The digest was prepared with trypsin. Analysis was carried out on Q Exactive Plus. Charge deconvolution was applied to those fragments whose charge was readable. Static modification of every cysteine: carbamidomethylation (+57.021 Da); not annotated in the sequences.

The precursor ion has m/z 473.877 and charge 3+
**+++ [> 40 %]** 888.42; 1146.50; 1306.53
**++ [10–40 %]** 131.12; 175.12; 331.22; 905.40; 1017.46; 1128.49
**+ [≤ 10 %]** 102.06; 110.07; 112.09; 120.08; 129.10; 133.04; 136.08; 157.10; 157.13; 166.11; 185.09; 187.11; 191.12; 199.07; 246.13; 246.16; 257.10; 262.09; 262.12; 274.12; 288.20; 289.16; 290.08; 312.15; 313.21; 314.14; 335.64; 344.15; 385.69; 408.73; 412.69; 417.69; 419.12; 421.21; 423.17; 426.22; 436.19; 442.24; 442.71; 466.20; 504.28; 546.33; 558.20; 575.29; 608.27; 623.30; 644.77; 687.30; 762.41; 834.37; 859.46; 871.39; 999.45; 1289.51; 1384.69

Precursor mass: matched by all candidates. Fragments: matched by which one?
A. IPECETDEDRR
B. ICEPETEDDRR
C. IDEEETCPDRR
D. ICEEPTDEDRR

D, namely ICEEPTDEDRR. Totals of matched b and y ions: 5 for A, 7 for B, 4 for C and 9 for D.

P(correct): 99%
Peak assignments:
175.12  y1
331.22  y2
166.11  y2(2+)
575.29  y4
888.42  y7
1017.46  y8
1146.50  y9
1306.53  y10
274.12  b2
313.21  y2-18
871.39  y7-17
999.45  y8-18
1128.49  y9-18
1289.51  y10-17
644.77  y10-18(2+)
246.13  a2
262.09  CE-28 internal
290.08  CE internal
314.14  PTD internal
419.12  CEE internal
558.20  PTDED internal
102.06  imm(E)
112.09  imm(R-17)
133.04  imm(C(cam))